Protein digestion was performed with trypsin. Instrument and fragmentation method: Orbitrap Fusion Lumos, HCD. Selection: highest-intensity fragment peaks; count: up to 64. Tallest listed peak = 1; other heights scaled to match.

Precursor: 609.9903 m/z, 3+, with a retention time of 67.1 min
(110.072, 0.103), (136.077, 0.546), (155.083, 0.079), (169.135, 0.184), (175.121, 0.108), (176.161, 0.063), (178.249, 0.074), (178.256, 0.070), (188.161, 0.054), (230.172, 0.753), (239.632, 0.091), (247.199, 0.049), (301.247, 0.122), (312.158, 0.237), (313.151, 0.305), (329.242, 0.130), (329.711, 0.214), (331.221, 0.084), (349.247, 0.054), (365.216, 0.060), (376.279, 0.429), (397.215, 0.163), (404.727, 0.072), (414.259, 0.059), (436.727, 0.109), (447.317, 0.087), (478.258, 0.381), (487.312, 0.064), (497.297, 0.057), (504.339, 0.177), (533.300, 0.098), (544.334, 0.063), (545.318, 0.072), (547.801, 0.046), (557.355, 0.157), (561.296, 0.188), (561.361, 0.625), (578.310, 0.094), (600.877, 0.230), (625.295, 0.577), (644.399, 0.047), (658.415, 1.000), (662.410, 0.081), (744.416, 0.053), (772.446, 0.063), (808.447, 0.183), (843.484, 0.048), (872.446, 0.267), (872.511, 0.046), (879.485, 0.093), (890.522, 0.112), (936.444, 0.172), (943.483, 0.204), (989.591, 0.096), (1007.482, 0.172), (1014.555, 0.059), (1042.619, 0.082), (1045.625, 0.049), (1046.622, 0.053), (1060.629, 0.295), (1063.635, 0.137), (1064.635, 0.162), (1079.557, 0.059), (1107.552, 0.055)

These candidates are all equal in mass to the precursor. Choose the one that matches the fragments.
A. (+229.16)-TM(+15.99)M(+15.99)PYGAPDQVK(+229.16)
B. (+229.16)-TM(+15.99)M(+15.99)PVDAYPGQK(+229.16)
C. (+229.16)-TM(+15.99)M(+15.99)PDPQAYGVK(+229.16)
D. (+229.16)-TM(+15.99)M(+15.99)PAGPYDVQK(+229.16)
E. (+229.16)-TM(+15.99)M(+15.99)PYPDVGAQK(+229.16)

Candidate B: (+229.16)-TM(+15.99)M(+15.99)PVDAYPGQK(+229.16). For the b and y ions, the match counts are 4 for A, 10 for B, 4 for C, 5 for D and 5 for E.

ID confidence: 99%
Fragment matches: 658.415 -> y4; 230.172 -> cleaved tag; 561.361 -> y3; 625.295 -> b3; 136.077 -> imm. Y; 376.279 -> y1; 478.258 -> b2; 872.446 -> b6-CH4SO; 312.158 -> int(PVD); 329.711 -> y4++; 943.483 -> b7-CH4SO; 561.296 -> b3-CH4SO; 504.339 -> y2; 936.444 -> b6; 1007.482 -> b7; 331.221 -> b1; 155.083 -> int(PG); 487.312 -> y2-NH3; 544.334 -> y3-NH3; 414.259 -> b2-CH4SO